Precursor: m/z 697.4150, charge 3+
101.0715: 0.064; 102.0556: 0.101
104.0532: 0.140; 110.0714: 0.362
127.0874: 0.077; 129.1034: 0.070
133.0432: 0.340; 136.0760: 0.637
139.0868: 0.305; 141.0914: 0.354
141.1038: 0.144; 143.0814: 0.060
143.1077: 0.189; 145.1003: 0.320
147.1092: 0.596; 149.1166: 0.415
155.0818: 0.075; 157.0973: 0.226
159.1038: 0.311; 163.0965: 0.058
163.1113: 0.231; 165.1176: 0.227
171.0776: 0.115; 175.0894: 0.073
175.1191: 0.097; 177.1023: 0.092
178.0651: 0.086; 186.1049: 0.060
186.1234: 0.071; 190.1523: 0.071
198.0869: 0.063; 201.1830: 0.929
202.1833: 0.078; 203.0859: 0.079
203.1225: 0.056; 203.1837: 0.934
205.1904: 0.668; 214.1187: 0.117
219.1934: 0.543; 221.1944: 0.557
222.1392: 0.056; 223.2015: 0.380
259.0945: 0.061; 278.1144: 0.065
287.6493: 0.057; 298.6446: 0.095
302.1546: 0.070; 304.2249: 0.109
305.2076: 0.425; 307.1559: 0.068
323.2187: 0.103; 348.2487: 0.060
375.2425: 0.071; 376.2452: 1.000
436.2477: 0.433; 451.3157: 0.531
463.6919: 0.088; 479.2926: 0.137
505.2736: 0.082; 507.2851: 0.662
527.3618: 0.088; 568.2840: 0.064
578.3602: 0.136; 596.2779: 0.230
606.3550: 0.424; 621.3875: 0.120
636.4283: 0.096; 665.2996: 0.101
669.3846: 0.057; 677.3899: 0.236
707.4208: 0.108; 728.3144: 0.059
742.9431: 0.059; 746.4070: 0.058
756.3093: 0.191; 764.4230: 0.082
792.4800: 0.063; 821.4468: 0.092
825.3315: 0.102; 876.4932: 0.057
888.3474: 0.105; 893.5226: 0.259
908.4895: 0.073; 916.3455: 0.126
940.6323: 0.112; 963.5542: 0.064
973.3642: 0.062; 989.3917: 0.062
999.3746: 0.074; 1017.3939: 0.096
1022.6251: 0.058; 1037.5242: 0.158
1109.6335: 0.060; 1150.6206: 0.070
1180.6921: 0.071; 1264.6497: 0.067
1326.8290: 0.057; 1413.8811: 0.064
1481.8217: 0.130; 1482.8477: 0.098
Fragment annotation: y1+ +K(itraq8) = 451.3157 | y3+ +GK(itraq8) = 940.6323 | y4++ +L = 527.3618 | y7+ +GSE = 1326.8290 | y8++ +S = 707.4208 | y9++ +A = 742.9431 | y10++ +V = 792.4800 | b1+ +(itraq8)-A = 376.2452 | b2+ +M = 507.2851 | b3+ +V = 606.3550 | b4+ +A = 677.3899 | b5+ +S = 764.4230 | b6+ +G = 821.4468 | b7+ +S = 908.4895 | b8+ +E = 1037.5242 | b9+ +L = 1150.6206 | b5-H2O+ = 746.4070 | a1+ = 348.2487 | a2+ = 479.2926 | a3+ = 578.3602 | imm. E = 102.0556 | imm. M = 104.0532
Peptide candidates:
- (itraq8)-AMVASGSELGK(itraq8)K(itraq8) 99%
PTMs: an iTRAQ 8-plex tag on the N-terminus, an iTRAQ 8-plex tag on K11 and an iTRAQ 8-plex tag on K12
Precursor error: -4.9 ppm
Explained intensity: 24%
Backbone bonds with an ion: 10 of 11
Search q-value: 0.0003
Precursor neutral mass: 2089.223 Da

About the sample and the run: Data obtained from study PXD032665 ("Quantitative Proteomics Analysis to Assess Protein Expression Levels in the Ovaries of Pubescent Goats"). The sample analysed here came from Capra hircus. Conditions of this sample: strain: Anhui white goat; material: ovary; itraq mix: prepubertal and pubertal ovaries. The proteins had been digested by trypsin. What were the spectra measured on? Q Exactive HF.